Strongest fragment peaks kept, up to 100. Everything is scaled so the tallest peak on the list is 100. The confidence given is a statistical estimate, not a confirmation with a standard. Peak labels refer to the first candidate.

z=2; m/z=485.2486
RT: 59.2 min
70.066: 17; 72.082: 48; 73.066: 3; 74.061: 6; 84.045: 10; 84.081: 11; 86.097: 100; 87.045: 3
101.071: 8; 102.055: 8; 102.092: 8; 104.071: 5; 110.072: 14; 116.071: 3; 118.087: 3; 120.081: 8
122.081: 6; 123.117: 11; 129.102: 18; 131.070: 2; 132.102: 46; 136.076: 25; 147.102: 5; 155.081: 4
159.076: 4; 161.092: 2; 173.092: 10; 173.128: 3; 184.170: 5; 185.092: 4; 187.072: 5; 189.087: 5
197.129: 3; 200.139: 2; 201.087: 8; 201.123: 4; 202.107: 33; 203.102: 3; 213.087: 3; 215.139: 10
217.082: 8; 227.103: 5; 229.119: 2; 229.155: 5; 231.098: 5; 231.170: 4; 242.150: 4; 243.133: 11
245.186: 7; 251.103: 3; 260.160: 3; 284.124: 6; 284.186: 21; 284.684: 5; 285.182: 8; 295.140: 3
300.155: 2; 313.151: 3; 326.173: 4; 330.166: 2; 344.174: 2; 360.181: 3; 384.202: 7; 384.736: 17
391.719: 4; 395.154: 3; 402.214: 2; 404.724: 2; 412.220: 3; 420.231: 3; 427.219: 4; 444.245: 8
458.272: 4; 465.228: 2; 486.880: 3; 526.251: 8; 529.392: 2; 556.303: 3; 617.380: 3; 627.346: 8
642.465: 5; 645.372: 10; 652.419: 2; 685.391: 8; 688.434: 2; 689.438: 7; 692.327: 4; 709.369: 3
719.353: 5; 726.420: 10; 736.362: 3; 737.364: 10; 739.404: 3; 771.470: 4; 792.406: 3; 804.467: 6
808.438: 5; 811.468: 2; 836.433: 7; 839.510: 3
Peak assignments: 132.102 y1 | 260.160 y2 | 444.245 y4 | 243.133 b2 | 300.155 b3 | 526.251 b5 | 242.150 y2-H2O | 330.166 y3-NH3 | 427.219 y4-NH3 | 692.327 b7-H2O | 215.139 a2 | 284.124 int EGP | 295.140 int PSQ-H2O | 313.151 int PSQ | 70.066 P immonium | 84.045 E-H2O immonium | 86.097 L/I immonium | 101.071 Q immonium | 102.055 E immonium
Candidates:
1) LEGPEPSQL	0.98
Mods: none; Chemical formula: C42H68N10O16; Intensity explained: 33%; Backbone bonds with an ion: 5 of 8

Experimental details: Sample organism: Homo sapiens. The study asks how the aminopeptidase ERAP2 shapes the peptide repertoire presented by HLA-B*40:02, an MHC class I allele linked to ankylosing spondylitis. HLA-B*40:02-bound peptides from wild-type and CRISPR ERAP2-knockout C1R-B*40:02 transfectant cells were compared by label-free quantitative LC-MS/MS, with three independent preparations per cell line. Peptides analyzed as is, no protease digest. Instrument: Q Exactive (fragmentation by HCD).